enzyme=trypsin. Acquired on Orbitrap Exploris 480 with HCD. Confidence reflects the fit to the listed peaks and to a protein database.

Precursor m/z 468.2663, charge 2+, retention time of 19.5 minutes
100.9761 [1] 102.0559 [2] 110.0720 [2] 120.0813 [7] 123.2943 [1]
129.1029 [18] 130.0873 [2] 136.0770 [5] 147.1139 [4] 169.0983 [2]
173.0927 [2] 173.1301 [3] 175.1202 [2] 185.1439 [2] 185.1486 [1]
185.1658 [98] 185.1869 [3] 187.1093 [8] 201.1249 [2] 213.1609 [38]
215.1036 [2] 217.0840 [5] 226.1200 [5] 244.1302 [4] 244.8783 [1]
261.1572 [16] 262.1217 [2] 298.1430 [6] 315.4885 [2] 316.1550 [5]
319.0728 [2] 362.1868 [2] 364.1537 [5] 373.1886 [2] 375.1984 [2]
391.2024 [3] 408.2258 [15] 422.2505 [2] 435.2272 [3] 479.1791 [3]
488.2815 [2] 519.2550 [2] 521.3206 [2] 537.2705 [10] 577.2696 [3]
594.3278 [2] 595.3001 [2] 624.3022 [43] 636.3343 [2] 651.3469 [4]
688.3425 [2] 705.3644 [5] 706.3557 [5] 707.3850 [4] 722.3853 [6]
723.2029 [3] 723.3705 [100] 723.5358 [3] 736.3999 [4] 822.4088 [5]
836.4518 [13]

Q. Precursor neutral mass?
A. The calculation (m/z − 1.00728) × 2 returns 934.518 Da.

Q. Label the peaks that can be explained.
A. y1 at 147.1139 | y2 at 261.1572 | y3 at 408.2258 | y4 at 537.2705 | y5 at 624.3022 | y6 at 723.3705 | y6++ at 362.1868 | y7 at 836.4518 | b2 at 213.1609 | y1-H2O at 129.1029 | y1-NH3 at 130.0873 | y2-NH3 at 244.1302 | y3-NH3 at 391.2024 | y4-H2O at 519.2550 | y6-H2O at 705.3644 | a2 at 185.1658 | internal VS-H2O at 169.0983 | internal VS at 187.1093 | internal SE at 217.0840 | internal FN at 262.1217 | internal SEF at 364.1537 | E immonium at 102.0559 | F immonium at 120.0813

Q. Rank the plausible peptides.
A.
1) VIVSEFNK - 0.99

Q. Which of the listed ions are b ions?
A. b2.